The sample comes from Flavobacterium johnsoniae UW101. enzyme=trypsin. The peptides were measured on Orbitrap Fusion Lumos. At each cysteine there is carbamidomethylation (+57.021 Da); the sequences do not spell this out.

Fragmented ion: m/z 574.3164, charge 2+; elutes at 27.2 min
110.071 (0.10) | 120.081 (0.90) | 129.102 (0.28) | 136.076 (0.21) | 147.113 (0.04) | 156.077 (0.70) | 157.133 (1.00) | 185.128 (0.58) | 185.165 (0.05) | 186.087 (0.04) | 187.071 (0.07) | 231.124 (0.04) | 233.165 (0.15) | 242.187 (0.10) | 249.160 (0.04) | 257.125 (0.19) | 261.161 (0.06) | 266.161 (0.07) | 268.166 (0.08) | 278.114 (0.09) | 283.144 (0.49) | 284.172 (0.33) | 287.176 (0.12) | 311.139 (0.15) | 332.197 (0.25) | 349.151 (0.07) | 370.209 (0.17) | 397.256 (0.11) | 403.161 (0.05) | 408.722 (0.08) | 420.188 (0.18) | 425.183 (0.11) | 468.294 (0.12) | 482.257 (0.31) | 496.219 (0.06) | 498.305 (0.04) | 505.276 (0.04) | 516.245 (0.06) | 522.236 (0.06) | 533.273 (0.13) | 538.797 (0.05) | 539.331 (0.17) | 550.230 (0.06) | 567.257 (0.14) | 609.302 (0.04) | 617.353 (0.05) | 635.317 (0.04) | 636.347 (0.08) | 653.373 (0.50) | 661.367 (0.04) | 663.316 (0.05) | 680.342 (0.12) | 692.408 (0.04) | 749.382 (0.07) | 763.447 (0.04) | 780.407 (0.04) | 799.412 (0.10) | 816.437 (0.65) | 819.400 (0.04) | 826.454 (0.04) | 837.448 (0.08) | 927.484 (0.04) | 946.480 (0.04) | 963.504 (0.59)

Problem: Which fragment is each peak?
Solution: y1 (156.077), y2 (284.172), y3 (397.256), y4 (468.294), y5 (539.331), y6 (653.373), y7 (816.437), y7 2+ (408.722), y8 (963.504), y8 2+ (482.257), y9 2+ (538.797), b2 (185.128), b3 (332.197), b5 (609.302), b6 (680.342), y2-H2O (266.161), y6-NH3 (636.347), y7-NH3 (799.412), y8-NH3 (946.480), b6-NH3 (663.316), a2 (157.133), internal NA (186.087), internal LF-CO (233.165), internal IK (242.187), internal NAA (257.125), internal LF (261.161), internal YN (278.114), internal FY-CO (283.144), internal FY (311.139), internal YNA (349.151), internal NAAI (370.209), internal YNAA (420.188), internal FYN (425.183), internal FYNA (496.219), H immonium (110.071), F immonium (120.081), Y immonium (136.076)

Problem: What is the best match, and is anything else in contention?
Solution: {"ALFYNAAIKH": "99%"}

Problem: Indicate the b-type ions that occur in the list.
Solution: b2, b3, b5 and b6.

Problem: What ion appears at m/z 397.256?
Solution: m/z 397.256 corresponds to y3, i.e. the last 3 residues (IKH), charge 1+.

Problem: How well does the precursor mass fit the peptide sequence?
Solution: The m/z should be 574.3166 in theory, so the error is -0.3 ppm.